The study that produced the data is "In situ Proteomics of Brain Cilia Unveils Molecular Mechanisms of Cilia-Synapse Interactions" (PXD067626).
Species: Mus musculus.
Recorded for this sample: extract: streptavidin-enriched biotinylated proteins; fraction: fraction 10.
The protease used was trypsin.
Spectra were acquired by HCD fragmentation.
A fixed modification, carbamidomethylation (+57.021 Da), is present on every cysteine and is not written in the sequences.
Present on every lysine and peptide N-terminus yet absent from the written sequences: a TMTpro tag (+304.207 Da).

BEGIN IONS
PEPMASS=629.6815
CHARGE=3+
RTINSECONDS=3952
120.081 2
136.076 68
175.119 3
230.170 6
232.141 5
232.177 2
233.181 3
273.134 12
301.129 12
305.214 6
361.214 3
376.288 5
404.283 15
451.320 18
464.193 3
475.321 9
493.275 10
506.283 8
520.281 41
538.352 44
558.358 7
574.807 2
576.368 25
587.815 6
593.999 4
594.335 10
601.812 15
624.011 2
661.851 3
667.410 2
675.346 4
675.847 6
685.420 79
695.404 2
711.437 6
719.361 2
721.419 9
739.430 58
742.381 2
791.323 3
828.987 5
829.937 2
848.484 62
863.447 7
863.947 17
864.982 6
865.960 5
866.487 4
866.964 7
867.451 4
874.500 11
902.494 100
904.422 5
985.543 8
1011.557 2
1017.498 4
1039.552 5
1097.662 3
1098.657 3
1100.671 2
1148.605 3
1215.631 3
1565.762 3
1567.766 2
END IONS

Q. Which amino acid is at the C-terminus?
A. K = lysine.

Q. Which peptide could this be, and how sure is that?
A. VATYYHYFSK
Est. probability: 99%

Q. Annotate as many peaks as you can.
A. 902.494 b5, 685.420 y3, 136.076 immonium Y, 848.484 y4, 739.430 b4, 538.352 y2, 520.281 b6++, 576.368 b3, 451.320 y1, 601.812 b7++, 404.283 b1, 301.129 int. YH, 273.134 int. YH-CO, 874.500 a5, 493.275 y5++, 721.419 b4-H2O, 475.321 b2, 985.543 y5, 558.358 b3-H2O, 711.437 a4, 675.847 b8++ iso1, 305.214 cleaved tag, 376.288 a1, 1039.552 b6, 675.346 b8++, 464.193 int. YYH, 1148.605 y6, 120.081 immonium F, 667.410 y3-H2O, 624.011 parent-NH3+++, 574.807 y6++, 1011.557 a6, 742.381 y9++

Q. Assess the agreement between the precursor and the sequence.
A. Calc. m/z 629.6814, error +0.2 ppm.

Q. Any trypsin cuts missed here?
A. There are none.

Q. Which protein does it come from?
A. Spectrin beta chain (Sptbn2, Q68FG2), residues 273 to 282.